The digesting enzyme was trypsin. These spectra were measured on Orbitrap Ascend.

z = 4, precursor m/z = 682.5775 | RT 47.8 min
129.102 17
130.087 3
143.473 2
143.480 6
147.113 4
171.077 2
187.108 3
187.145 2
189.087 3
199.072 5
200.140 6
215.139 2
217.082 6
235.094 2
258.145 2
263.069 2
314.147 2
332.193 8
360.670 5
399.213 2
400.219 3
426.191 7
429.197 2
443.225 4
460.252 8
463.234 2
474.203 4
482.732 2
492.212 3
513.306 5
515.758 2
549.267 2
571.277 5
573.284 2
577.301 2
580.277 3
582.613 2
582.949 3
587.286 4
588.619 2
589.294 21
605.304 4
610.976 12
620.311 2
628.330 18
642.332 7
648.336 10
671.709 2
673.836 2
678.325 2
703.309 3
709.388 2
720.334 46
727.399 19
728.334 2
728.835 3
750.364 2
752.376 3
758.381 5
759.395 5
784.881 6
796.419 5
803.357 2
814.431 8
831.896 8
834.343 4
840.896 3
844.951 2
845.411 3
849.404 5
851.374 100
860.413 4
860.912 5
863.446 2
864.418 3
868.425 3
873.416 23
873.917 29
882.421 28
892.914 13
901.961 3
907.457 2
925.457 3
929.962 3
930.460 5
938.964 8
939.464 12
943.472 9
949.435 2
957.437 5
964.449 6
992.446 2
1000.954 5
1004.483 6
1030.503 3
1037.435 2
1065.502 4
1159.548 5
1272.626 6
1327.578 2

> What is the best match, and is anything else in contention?
AKAELDVSESELKDM(+15.99)TIMMEQGQK
Match probability: 99%

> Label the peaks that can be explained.
m/z 851.374: y7
m/z 720.334: y6
m/z 873.917: b16-NH3++
m/z 882.421: b16++
m/z 873.416: b16-H2O++
m/z 589.294: y5
m/z 727.399: b7
m/z 628.330: b6
m/z 129.102: y1-H2O
m/z 892.914: y15++
m/z 939.464: b17++ isotope
m/z 943.472: b9
m/z 814.431: b8
m/z 938.964: b17++
m/z 460.252: y4
m/z 332.193: y3
m/z 831.896: b15++
m/z 426.191: y7++
m/z 200.140: b2
m/z 1272.626: b12
m/z 784.881: y13++
m/z 964.449: y8
m/z 217.082: internal SE
m/z 1004.483: b18++
m/z 1000.954: y17++
m/z 1159.548: b11
m/z 513.306: b5
m/z 360.670: y6++
m/z 849.404: y14++
m/z 199.072: internal SE-H2O
m/z 796.419: b8-H2O
m/z 957.437: y16++
m/z 860.912: y15-CH4SO++
m/z 758.381: b14++
m/z 930.460: b17-NH3++
m/z 834.343: y7-NH3
m/z 147.113: y1
m/z 443.225: y4-NH3
m/z 1065.502: y9
m/z 130.087: y1-NH3
m/z 703.309: y6-NH3
m/z 400.219: b4
m/z 1030.503: b10
m/z 189.087: internal SE-CO
m/z 728.835: y12++ isotope
m/z 187.108: internal VS
m/z 929.962: b17-H2O++
m/z 925.457: b9-H2O
m/z 580.277: b11++
m/z 492.212: internal KDM(+15.99)T
m/z 258.145: y2-NH3
m/z 187.145: internal TI-CO
m/z 215.139: internal TI
m/z 429.197: internal AELD
m/z 728.334: y12++
m/z 709.388: b7-H2O
m/z 992.446: y17-NH3++
m/z 515.758: b10++
m/z 588.619: b16+++
m/z 482.732: y8++
m/z 314.147: internal QGQ
m/z 263.069: internal DM(+15.99)
m/z 463.234: b9-H2O++
m/z 1327.578: y11
m/z 678.325: precursor-NH3++++

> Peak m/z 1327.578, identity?
Assignment for m/z 1327.578: y11, i.e. the last 11 residues (DMTIMMEQGQK), charge 1+.

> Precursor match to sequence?
Calculated m/z: 682.5776; error: -0.1 ppm.